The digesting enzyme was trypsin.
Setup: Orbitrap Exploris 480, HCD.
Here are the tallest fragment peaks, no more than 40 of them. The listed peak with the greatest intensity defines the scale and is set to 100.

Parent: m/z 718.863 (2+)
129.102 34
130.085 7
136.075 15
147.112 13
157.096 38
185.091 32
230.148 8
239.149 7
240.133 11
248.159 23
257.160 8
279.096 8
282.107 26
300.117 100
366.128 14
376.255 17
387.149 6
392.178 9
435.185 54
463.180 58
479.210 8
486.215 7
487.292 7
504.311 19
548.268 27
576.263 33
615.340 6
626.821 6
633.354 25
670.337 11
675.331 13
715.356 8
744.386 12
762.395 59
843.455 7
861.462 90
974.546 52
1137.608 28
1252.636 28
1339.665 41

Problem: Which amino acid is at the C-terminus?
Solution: K (lysine).

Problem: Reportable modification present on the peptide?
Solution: No modifications to list.

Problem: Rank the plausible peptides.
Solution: PSDYLVEEQKTK
Reliability: 99%

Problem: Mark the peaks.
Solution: 129.102 [y1-H2O], 130.085 [y1-NH3], 136.075 [Y immonium], 147.112 [y1], 157.096 [a2], 185.091 [b2], 230.148 [y2-H2O], 248.159 [y2], 257.160 [internal QK], 279.096 [internal DY], 282.107 [b3-H2O], 300.117 [b3], 366.128 [internal SDY], 376.255 [y3], 387.149 [internal EEQ], 392.178 [internal DYL], 435.185 [a4], 463.180 [b4], 479.210 [internal SDYL], 486.215 [internal VEEQ], 504.311 [y4], 548.268 [a5], 576.263 [b5], 615.340 [y5-H2O], 626.821 [y10^2+], 633.354 [y5], 670.337 [y11^2+], 675.331 [b6], 744.386 [y6-H2O], 762.395 [y6], 843.455 [y7-H2O], 861.462 [y7], 974.546 [y8], 1137.608 [y9], 1252.636 [y10], 1339.665 [y11]

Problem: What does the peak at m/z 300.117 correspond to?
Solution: m/z 300.117 is due to b3, that is, the first 3 residues (PSD), charge 1+.

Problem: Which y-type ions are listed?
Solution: y1, y2, y3, y4, y5, y6, y7, y8, y9, y10 and y11.

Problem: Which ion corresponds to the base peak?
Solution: The ion b3 accounts for m/z 300.117: the first 3 residues (PSD), charge 1+.